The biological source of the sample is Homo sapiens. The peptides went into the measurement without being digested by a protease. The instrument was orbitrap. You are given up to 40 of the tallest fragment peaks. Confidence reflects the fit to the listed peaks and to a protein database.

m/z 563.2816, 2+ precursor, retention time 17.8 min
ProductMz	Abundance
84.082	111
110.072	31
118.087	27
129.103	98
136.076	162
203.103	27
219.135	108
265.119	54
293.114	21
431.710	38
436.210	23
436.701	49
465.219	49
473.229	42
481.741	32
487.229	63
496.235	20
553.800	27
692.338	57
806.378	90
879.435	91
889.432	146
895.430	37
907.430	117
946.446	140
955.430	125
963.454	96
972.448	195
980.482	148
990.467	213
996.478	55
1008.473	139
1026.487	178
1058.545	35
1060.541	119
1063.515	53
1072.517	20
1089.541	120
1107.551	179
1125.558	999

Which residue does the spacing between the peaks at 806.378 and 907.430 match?
Measured gap 101.052 versus residue mass 101.048: a match to threonine (T).

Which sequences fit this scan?
YERKDNTTV
Probability correct: 0.99
Next best: -

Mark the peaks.
84.08 [K-NH3 immonium] | 118.09 [y1] | 136.08 [Y immonium] | 219.14 [y2] | 265.12 [a2] | 293.11 [b2] | 496.24 [b8-NH3²⁺] | 692.34 [b5] | 806.38 [b6] | 879.44 [a7] | 889.43 [b7-H2O] | 907.43 [b7] | 980.48 [a8] | 990.47 [b8-H2O] | 1008.47 [b8] | 1125.56 [precursor]

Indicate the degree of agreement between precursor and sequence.
Since the calculated m/z is 563.2804, the error works out to +2.2 ppm.

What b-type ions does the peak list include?
b2, b5, b6, b7 and b8.

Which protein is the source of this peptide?
Lysosome-associated membrane glycoprotein 1 (LAMP1, P11279), residues 244 to 252.

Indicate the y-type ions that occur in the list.
y1 and y2.